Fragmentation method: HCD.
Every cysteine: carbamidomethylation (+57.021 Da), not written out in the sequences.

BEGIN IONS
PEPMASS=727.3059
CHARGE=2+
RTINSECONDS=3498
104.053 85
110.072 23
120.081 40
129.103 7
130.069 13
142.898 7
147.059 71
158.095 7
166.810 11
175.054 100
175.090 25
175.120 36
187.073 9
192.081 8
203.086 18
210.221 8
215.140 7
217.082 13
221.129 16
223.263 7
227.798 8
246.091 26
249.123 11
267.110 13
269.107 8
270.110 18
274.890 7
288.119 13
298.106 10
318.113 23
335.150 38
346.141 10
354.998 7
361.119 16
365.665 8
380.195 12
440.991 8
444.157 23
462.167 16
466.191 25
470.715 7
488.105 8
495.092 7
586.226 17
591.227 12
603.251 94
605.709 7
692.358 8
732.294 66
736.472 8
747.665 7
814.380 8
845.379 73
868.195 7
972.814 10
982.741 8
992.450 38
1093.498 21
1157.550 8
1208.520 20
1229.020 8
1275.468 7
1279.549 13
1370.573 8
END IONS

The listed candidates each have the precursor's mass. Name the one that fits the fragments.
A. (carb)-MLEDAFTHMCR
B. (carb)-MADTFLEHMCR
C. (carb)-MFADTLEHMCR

Option: B; peptide: (carb)-MADTFLEHMCR. Totals of matched b and y ions: 6 for A, 14 for B and 8 for C.

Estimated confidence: 0.99
Ions assigned:
m/z 175.120: y1 +R
m/z 335.150: y2 +C
m/z 466.191: y3 +M
m/z 603.251: y4 +H
m/z 732.294: y5 +E
m/z 845.379: y6 +L
m/z 992.450: y7 +F
m/z 1093.498: y8 +T
m/z 1208.520: y9 +D
m/z 1279.549: y10 +A
m/z 175.054: b1 +(carb)-M
m/z 246.091: b2 +A
m/z 361.119: b3 +D
m/z 462.167: b4 +T
m/z 158.095: y1-NH3
m/z 586.226: y4-NH3
m/z 444.157: b4-H2O
m/z 591.227: b5-H2O
m/z 147.059: a1
m/z 187.073: int. AD
m/z 217.082: int. DT
m/z 221.129: int. TF-CO
m/z 249.123: int. TF
m/z 267.110: int. EH
m/z 269.107: int. HM
m/z 270.110: int. ADT-H2O
m/z 288.119: int. ADT
m/z 380.195: int. LEH
m/z 104.053: immonium M
m/z 110.072: immonium H
m/z 120.081: immonium F